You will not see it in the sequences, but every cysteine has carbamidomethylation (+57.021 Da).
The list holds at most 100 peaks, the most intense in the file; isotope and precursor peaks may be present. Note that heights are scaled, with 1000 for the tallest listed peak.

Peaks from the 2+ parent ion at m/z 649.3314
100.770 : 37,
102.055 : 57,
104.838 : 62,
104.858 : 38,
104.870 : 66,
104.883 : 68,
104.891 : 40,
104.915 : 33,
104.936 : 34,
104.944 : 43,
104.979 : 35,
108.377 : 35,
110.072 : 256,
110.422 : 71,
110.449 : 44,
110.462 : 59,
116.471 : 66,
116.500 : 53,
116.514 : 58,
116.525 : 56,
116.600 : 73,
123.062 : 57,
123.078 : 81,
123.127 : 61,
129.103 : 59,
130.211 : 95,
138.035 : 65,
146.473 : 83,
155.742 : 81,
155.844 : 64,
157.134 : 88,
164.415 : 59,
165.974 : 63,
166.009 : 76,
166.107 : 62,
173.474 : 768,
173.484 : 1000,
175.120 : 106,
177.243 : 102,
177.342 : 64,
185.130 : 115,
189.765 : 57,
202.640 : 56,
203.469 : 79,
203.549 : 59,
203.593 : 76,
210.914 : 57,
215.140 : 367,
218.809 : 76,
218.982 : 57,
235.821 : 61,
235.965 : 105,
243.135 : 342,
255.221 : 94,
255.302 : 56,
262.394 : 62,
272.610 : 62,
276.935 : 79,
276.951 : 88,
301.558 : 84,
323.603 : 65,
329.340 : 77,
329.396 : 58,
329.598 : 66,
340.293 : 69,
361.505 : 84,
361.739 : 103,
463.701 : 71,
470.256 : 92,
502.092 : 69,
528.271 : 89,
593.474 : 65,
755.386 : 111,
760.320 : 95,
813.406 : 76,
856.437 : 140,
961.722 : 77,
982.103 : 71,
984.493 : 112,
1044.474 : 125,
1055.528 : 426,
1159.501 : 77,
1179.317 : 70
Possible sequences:
1) LEAGATGVEWHK | 0.90
Monoisotopic mass: 1296.6463 Da; Matched intensity: 24%; Backbone bonds with an ion: 5 of 11; From protein: Probable membrane transporter protein (DVU_0149, Q72FR4); Location: 153-164; Order taken from the database: L1-E2, G4-A5, G7-E9, W10-K12
Ions assigned: 102.055 (immonium E), 110.072 (immonium H), 129.103 (y1-H2O), 215.140 (a2), 243.135 (b2), 470.256 (y3), 528.271 (y10++), 755.386 (y6), 856.437 (y7), 984.493 (y9), 1055.528 (y10)

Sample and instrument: Species of origin: Nitratidesulfovibrio vulgaris str. Hildenborough. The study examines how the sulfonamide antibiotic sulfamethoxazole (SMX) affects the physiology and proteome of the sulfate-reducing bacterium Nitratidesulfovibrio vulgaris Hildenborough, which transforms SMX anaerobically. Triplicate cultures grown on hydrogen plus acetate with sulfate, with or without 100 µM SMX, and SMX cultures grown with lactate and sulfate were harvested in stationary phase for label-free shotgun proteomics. Cell pellets freeze-thaw lysed, deoxycholate, DTT/IAA, in-solution trypsin digestion, BSA spike, C18 ziptip desalting; nanoLC C18 120-min gradient, Orbitrap Fusion positive mode, CID MS2 in ion trap, label-free. Cleaved with trypsin. How were the spectra acquired? On Orbitrap Fusion, using HCD.